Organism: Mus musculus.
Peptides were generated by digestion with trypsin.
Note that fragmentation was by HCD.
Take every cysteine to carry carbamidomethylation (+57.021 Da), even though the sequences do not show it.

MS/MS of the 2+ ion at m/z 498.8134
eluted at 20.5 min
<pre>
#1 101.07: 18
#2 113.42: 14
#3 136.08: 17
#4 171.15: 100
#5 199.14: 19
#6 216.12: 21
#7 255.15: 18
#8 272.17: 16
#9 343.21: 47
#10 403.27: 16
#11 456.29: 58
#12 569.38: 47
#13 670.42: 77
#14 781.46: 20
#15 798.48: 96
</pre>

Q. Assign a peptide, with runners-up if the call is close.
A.
1. VVQTLLAPR, very strong

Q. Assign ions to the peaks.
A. [(101.07, "immonium Q"), (171.15, "a2"), (199.14, "b2"), (255.15, "y2-NH3"), (272.17, "y2"), (343.21, "y3"), (456.29, "y4"), (569.38, "y5"), (670.42, "y6"), (781.46, "y7-NH3"), (798.48, "y7")]

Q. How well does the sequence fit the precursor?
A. Expected m/z 498.8137; deviation -0.5 ppm.

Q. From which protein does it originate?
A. Lipase maturation factor 2 (Lmf2, Q8C3X8), residues 650 to 658.